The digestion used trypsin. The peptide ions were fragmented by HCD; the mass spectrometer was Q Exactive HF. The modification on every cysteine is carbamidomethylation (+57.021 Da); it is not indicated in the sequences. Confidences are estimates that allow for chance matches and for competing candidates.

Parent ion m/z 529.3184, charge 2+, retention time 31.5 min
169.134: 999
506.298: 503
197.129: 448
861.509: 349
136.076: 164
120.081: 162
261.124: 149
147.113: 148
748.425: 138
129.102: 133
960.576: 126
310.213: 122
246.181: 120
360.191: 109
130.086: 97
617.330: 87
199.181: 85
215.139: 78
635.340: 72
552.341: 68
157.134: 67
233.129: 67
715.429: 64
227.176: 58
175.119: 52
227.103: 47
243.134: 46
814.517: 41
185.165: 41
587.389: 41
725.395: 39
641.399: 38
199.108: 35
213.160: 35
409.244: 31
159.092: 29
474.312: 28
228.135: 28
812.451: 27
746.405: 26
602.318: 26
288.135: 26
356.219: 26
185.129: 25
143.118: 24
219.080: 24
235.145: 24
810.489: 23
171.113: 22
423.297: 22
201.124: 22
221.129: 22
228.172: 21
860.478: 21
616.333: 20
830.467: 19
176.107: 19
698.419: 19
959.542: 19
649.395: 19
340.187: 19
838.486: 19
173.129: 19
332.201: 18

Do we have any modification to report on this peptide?
None.

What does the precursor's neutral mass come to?
That works out to 1056.622 Da: (m/z − 1.00728) × 2.

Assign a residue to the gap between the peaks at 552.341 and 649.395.
A gap of 97.054 fits proline (P), residue mass 97.053.

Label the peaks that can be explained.
mz,ion
129.102,y1-18
130.086,y1-17
136.076,imm Y
147.113,y1
169.134,a2
185.165,internal VL-28
197.129,b2
199.108,internal EP-28
199.181,internal LL-28
213.160,internal VL
215.139,internal LE-28
227.103,internal EP
227.176,internal LL
228.172,y2-18
233.129,internal PY-28
243.134,internal LE
246.181,y2
261.124,internal PY
310.213,b3
340.187,internal LEP
356.219,internal LLE
360.191,internal PYV
409.244,y3
423.297,b4
506.298,y4
552.341,b5
617.330,y5-18
635.340,y5
649.395,b6
748.425,y6
812.451,b7
861.509,y7
960.576,y8

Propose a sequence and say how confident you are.
PVLLEPYVK
Probability correct: 99%

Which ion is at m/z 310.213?
The signal at m/z 310.213 is annotated b3: the first 3 residues (PVL), charge 1+.

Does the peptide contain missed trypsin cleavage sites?
The peptide contains none.

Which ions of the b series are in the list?
b2, b3, b4, b5, b6 and b7.

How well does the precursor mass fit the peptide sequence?
theoretical_mz=529.3182; error=+0.3 ppm.